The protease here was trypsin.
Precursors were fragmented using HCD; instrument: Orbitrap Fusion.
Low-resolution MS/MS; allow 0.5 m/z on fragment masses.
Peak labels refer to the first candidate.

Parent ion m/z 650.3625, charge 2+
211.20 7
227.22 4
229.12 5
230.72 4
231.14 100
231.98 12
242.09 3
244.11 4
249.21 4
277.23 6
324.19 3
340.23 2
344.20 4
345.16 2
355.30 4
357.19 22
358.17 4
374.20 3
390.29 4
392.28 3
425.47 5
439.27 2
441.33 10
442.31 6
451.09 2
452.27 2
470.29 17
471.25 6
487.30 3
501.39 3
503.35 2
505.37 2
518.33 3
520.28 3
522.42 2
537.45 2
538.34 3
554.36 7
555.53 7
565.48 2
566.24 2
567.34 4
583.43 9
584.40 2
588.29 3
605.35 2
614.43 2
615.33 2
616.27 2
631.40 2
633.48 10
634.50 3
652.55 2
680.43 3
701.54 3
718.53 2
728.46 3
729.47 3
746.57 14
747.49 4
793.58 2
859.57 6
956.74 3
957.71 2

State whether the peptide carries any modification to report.
Negative.

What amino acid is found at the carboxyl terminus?
Residue: aspartate (D).

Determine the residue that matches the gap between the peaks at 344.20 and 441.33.
For a gap of 97.13, the match is proline (P), with residue mass 97.05.

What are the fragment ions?
m/z 231.14: y2+
m/z 344.20: y3+
m/z 441.33: y4+
m/z 554.36: y5+
m/z 229.12: b2+
m/z 357.19: b3+
m/z 470.29: b4+
m/z 583.43: b5+
m/z 746.57: b6+
m/z 859.57: b7+
m/z 211.20: b2-H2O+
m/z 340.23: b3-NH3+
m/z 728.46: b6-H2O+
m/z 358.17: b3+ isotope
m/z 471.25: b4+ isotope
m/z 584.40: b5+ isotope
m/z 747.49: b6+ isotope

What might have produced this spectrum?
LDQLIYIPLPD
Match probability: 99%

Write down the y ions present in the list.
y2, y3, y4 and y5.